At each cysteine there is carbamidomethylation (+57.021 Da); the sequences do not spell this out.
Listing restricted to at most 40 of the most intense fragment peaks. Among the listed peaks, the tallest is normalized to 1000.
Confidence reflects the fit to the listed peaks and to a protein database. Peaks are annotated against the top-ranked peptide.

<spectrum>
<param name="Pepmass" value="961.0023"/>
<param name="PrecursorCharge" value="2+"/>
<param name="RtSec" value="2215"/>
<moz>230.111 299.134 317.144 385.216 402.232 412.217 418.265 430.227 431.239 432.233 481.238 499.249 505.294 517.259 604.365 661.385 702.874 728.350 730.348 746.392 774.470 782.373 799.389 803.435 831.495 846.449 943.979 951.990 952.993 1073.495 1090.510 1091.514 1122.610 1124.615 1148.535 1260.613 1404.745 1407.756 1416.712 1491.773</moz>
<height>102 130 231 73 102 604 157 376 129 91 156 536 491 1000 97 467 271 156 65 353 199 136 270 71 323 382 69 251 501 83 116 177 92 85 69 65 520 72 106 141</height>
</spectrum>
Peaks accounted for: 230.111 b2 | 299.134 b3-H2O | 317.144 b3 | 402.232 a4 | 412.217 b4-H2O | 418.265 y4 | 430.227 b4 | 499.249 b5-H2O | 505.294 y5 | 517.259 b5 | 604.365 y6 | 661.385 y7 | 702.874 y14^2 | 728.350 b7 | 746.392 y15^2 | 774.470 y8 | 782.373 b8-NH3 | 799.389 b8 | 831.495 y9 | 846.449 y17^2 | 951.990 p-H2O^2 | 1073.495 b10-NH3 | 1090.510 b10 | 1122.610 y11 | 1260.613 b12 | 1404.745 y14 | 1416.712 b14 | 1491.773 y15
Putative IDs: {"TQSISPNAYQGLGVSGLTK": "99%"}
Elemental formula: C83H137N23O29; Precursor mass error: -2.7 ppm; Explained intensity: 83%; Species: Mycobacterium phage; Stretches of unproven order: T1-Q2, P6-N7, Y9-Q10, G16-K19

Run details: The biological source of the sample is Mycobacterium phage Bxb1. Sample conditions: material: purified phage particles; extract: SDS lysate, S-trap tryptic digest. Proteins were cut into peptides with trypsin. Instrument of acquisition: timsTOF Pro 2.